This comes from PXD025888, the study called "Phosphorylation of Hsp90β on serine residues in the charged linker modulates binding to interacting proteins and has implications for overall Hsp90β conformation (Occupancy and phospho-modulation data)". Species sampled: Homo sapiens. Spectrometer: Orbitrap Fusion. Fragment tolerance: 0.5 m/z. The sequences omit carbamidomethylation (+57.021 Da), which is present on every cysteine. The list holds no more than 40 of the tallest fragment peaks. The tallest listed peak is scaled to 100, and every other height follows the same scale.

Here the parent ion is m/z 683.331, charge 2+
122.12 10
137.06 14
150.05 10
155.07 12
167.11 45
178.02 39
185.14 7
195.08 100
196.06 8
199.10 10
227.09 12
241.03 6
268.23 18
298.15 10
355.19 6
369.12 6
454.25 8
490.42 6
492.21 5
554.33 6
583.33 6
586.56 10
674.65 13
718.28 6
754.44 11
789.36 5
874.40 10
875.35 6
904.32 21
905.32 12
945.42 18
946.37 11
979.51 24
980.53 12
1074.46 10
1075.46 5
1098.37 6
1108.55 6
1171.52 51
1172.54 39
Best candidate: GHPEAGSFEADLK(+8.01)
Match probability: 0.99
Mods: a heavy SILAC label on K13; Chemical formula: C53[13C]6H88N14[15N]2O21; Theoretical neutral mass: 1364.6452 Da; Bonds covered: 8 of 12; Organism: Homo sapiens; Residues the ladder does not order: G1-H2, G6-F8, A10-D11
Fragment assignments: 137.06: y1-H2O | 155.07: y1 | 167.11: a2 | 195.08: b2 | 268.23: y2 | 454.25: y4 | 492.21: b5 | 583.33: y5 | 586.56: y11++ | 874.40: y8 | 875.35: y8 isotope | 945.42: y9 | 946.37: y9 isotope | 1074.46: y10 | 1075.46: y10 isotope | 1098.37: b11 | 1171.52: y11 | 1172.54: y11 isotope